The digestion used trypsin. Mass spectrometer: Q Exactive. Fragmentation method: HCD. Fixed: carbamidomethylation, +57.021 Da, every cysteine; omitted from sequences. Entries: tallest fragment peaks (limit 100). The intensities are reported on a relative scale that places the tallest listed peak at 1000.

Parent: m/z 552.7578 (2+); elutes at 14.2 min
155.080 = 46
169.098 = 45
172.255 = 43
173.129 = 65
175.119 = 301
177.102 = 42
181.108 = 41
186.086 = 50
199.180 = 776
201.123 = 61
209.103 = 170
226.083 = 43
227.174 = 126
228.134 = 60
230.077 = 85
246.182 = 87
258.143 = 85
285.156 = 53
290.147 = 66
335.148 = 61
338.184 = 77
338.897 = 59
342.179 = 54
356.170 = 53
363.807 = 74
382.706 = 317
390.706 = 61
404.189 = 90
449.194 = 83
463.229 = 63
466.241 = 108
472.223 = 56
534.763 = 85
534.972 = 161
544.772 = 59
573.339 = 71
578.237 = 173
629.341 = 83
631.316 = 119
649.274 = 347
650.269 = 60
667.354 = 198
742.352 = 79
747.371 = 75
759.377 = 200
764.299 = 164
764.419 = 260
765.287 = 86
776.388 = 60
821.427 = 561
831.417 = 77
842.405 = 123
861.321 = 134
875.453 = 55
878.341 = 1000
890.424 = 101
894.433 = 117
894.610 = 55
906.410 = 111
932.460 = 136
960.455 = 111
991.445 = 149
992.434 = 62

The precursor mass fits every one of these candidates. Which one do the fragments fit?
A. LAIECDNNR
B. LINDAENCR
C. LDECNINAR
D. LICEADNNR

Pick B, LINDAENCR.

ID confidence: 99%
Assigned peaks:
  175.119 y1+
  335.148 y2+
  449.194 y3+
  578.237 y4+
  649.274 y5+
  764.299 y6+
  878.341 y7+
  991.445 y8+
  227.174 b2+
  861.321 y7-NH3+
  199.180 a2+